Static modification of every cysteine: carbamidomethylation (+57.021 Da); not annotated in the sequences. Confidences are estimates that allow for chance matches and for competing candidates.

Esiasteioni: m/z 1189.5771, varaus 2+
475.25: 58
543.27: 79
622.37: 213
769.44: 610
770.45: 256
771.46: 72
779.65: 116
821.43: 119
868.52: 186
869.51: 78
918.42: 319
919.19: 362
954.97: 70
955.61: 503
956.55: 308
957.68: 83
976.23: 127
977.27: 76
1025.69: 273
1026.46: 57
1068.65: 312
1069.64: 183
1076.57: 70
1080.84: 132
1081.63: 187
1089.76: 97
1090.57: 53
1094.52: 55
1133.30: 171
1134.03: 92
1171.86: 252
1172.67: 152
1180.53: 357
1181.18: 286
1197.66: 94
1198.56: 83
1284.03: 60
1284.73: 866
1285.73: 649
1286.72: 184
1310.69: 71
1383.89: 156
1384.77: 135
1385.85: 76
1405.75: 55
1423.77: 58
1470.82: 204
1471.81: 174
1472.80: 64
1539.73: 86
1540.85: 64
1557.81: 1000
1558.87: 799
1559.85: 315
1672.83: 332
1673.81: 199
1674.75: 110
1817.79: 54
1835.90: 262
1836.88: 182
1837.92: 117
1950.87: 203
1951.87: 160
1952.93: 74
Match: ISQVDYDSSVSELSVFFKDGR 0.99
Modified residues: none | Molecular formula: C105H160N26O37 | Theoretical neutral mass: 2377.1438 Da | Error: -1.7 ppm | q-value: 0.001 | Protein match: KTSC domain-containing protein (BbuZS7_0551, A0A0H3C1V9) | Position in protein: 13-33 | Measured neutral mass: 2377.140 Da | Stretches of unproven order: K18-R21
Peak annotations: 475.25 [y4], 543.27 [b5], 622.37 [y5], 769.44 [y6], 770.45 [y6 M+1], 779.65 [y14²⁺], 821.43 [b7], 868.52 [y7], 869.51 [y7 M+1], 918.42 [y16²⁺], 955.61 [y8], 956.55 [y8 M+1], 976.23 [y17²⁺], 1025.69 [y18²⁺], 1068.65 [y9], 1069.64 [y9 M+1], 1076.57 [b10-H2O], 1089.76 [y19²⁺], 1094.52 [b10], 1133.30 [y20²⁺], 1180.53 [parent-H2O²⁺], 1197.66 [y10], 1198.56 [y10 M+1], 1284.73 [y11], 1285.73 [y11 M+1], 1310.69 [b12], 1383.89 [y12], 1384.77 [y12 M+1], 1405.75 [b13-H2O], 1423.77 [b13], 1470.82 [y13], 1471.81 [y13 M+1], 1539.73 [y14-H2O], 1557.81 [y14], 1558.87 [y14 M+1], 1672.83 [y15], 1673.81 [y15 M+1], 1817.79 [y16-H2O], 1835.90 [y16], 1836.88 [y16 M+1], 1950.87 [y17], 1951.87 [y17 M+1]

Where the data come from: The sample was obtained from Borreliella burgdorferi. Gradient profiling of Borrelia burgdorferi lysate on a glycerol gradient to find RNA-binding proteins that co-sediment with small RNAs and nascent mRNAs. Proteins in each gradient fraction of one lysate were identified by label-free LC-MS/MS; candidate proteins were then tested for RNA chaperone activity in vitro. Conditions of this sample: run type: fraction series; strain: B31-5A4; material: cell lysate; medium: BSK-II medium; extract: glycerol gradient 10-40% fraction; fraction: fraction 1. Enzyme used for proteolysis: trypsin. Data were collected with CID fragmentation on LTQ Orbitrap Velos. The fragment scans are low resolution (about ±0.5 m/z).